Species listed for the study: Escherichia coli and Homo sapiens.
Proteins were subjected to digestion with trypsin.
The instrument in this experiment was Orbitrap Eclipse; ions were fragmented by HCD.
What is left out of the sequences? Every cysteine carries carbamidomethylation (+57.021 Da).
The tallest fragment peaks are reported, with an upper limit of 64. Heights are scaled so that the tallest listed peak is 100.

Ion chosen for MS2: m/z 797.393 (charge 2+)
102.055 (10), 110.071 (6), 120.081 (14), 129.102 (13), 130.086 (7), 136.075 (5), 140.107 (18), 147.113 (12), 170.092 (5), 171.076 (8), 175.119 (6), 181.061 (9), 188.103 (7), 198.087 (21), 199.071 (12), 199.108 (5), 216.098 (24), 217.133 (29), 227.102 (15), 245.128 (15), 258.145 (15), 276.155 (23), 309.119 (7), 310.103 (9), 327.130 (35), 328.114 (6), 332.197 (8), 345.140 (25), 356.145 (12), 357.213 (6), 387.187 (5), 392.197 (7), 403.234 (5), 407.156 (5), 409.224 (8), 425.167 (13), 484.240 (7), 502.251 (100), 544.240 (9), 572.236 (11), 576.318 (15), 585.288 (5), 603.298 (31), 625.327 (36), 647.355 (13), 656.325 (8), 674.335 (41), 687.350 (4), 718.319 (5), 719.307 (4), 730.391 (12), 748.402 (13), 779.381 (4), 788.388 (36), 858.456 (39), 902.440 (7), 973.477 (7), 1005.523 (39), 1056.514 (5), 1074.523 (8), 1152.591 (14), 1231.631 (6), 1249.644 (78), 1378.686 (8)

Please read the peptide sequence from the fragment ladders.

From precursor m/z 797.393 and charge 2+, the neutral mass comes to 1592.771 Da.

y series, reading in from the C-terminus, initial value water plus a proton (19.018):
y1 147.113: +128.095 = K
y2 276.155: +129.042 = E
y4 502.251: +226.096 = a gap consistent with E + P
y5 603.298: +101.047 = T
y6 674.335: +71.037 = A
y? 858.456: +184.121 = a gap consistent with A + L/I
y? 1005.523: +147.067 = F
y? 1152.591: +147.068 = F
y? 1249.644: +97.053 = P
y? 1378.686: +129.042 = E
Gap from the last y ion to MH+: 215.09 = a gap consistent with N + T, or Q + S

b-ion ladder, read starting at the N-terminus, from a single proton (1.007):
b2 216.098: +215.091 = a gap consistent with N + T, or Q + S
b3 345.140: +129.042 = E

Reading, N- to C-terminus: <gap 215.091>EPFF<gap 184.121>AT<gap 226.096>EK (unresolved stretches are given as masses).

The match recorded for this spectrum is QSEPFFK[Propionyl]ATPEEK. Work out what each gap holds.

215.091: QS, 215.091 by calculation
184.121: K[Propionyl], 184.121 by calculation
226.096: PE, 226.095 by calculation
Its calculated mass is 1592.772 Da, and the precursor gives 1592.771.

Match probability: 0.90
Peak annotations:
147.11,y1
276.16,y2
502.25,y4
603.30,y5
674.34,y6
858.46,y7
1005.52,y8
1152.59,y9
1249.64,y10
625.33,y10^2
1378.69,y11
216.10,b2
345.14,b3
129.10,y1-H2O
130.09,y1-NH3
258.15,y2-H2O
387.19,y3-H2O
484.24,y4-H2O
585.29,y5-H2O
656.33,y6-H2O
1231.63,y10-H2O
198.09,b2-H2O
199.07,b2-NH3
327.13,b3-H2O
328.11,b3-NH3
425.17,b4-NH3
572.24,b5-NH3
718.32,b6-H2O
719.31,b6-NH3
902.44,b7-H2O
973.48,b8-H2O
1074.52,b9-H2O
188.10,a2
788.39,p-H2O^2
199.11,internal TP
217.13,internal PF-CO
227.10,internal EP
245.13,internal PF
332.20,internal FK[Propionyl]
356.15,internal PEE
357.21,internal K[Propionyl]AT
392.20,internal PFF
403.23,internal FK[Propionyl]A
576.32,internal PFFK[Propionyl]
647.36,internal PFFK[Propionyl]A
748.40,internal PFFK[Propionyl]AT
102.06,imm(E)
120.08,imm(F)